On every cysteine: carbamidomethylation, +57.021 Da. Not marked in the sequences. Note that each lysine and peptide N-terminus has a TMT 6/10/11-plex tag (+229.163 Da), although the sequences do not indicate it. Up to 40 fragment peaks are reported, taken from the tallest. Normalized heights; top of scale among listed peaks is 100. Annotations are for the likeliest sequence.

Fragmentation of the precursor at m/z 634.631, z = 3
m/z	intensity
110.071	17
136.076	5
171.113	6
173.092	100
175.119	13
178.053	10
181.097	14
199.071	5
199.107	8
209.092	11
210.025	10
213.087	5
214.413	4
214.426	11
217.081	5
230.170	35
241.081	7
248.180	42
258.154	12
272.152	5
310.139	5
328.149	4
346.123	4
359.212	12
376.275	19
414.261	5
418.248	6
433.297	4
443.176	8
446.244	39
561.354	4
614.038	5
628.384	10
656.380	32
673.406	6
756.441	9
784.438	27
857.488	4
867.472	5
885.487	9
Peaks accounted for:
- 173.092: y2
- 446.244: b2
- 230.170: cleaved tag
- 656.380: b4
- 784.438: b5
- 181.097: int TP-H2O
- 359.212: b1
- 628.384: a4
- 885.487: b6
- 756.441: a5
- 199.107: int TP
- 443.176: int PTED
- 418.248: a2
- 171.113: int TP-CO
- 310.139: int PTE-H2O
- 867.472: b6-H2O
- 217.081: int SE
- 199.071: int SE-H2O
- 857.488: a6
- 328.149: int PTE
- 346.123: int TED
Candidate: ESPLQTPTEDGSEEPG
Match probability: 0.90
Runners-up: -
Elemental formula: C76[13C]4H125N18[15N]O34
Theoretical neutral mass: 1900.8741 Da
Matched intensity: 64%
Cleavages seen: 6 of 15
Source protein: Microtubule-associated protein tau (MAPT, P10636)
Location: 45-60
Precursor neutral mass: 1900.871 Da
Specificity: one end was not made by the enzyme
Residues whose order the peaks leave open: P3-L4, P7-E14, P15-G16

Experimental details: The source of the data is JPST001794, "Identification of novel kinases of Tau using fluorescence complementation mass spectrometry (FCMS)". Taxonomy: Homo sapiens. Recombinant Tau incubated with candidate kinase for in vitro phosphorylation, proteolytic digestion, LC-MS/MS phosphopeptide analysis. Sample conditions: treatment: in vitro phosphorylation by ZAP70. Protease used: trypsin.